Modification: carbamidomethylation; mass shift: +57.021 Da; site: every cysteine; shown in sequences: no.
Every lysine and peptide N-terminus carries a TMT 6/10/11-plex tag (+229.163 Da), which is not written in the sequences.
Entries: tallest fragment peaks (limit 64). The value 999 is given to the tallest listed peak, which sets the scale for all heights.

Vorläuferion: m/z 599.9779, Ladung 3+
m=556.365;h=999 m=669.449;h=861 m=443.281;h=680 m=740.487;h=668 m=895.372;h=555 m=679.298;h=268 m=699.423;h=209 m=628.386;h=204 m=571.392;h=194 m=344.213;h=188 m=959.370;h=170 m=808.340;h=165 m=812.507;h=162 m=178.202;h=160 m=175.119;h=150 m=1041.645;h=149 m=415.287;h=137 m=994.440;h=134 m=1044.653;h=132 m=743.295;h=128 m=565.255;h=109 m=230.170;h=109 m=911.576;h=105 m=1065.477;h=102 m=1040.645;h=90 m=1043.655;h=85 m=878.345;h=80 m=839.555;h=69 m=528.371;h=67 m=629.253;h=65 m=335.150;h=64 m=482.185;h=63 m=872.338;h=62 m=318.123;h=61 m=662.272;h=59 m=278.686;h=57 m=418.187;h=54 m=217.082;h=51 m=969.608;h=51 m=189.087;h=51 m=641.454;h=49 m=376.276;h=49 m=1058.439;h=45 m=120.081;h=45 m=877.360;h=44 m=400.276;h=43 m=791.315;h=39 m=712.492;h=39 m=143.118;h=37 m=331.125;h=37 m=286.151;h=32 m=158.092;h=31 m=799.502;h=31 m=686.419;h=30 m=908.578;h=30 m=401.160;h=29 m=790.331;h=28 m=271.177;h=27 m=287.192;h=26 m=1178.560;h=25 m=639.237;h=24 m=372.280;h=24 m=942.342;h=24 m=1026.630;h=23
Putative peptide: NVLLAVSENFM(+15.99)CR, probability 99%
Modifications: oxidation on M11
Monoisotopic mass: 1796.9116 Da
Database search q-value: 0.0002
Fragment ions: 120.081: immonium F | 158.092: y1-NH3 | 175.119: y1 | 189.087: int(SE-CO) | 217.082: int(SE) | 230.170: intact tag | 318.123: y2-NH3 | 331.125: int(SEN) | 335.150: y2 | 344.213: b1 | 415.287: a2 | 418.187: y3-CH4SO | 443.281: b2 | 482.185: y3 | 528.371: a3 | 556.365: b3 | 565.255: y4-CH4SO | 629.253: y4 | 641.454: a4 | 669.449: b4 | 679.298: y5-CH4SO | 712.492: a5 | 740.487: b5 | 743.295: y5 | 808.340: y6-CH4SO | 839.555: b6 | 872.338: y6 | 895.372: y7-CH4SO | 908.578: b7-H2O | 942.342: y7-NH3 | 959.370: y7 | 994.440: y8-CH4SO | 1058.439: y8 | 1065.477: y9-CH4SO | 1178.560: y10-CH4SO

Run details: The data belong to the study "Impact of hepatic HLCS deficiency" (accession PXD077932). Derived from Mus musculus. Recorded for this sample: run type: fraction series; material: liver; genotype: Hlcs floxed; time: 24 h fasted; tmt mix: eGFP-injected control and iCre-injected Hlcs liver knockout; fraction: 12. Digestion was done with trypsin. MS2 spectra: HCD, acquired on Orbitrap Fusion Lumos.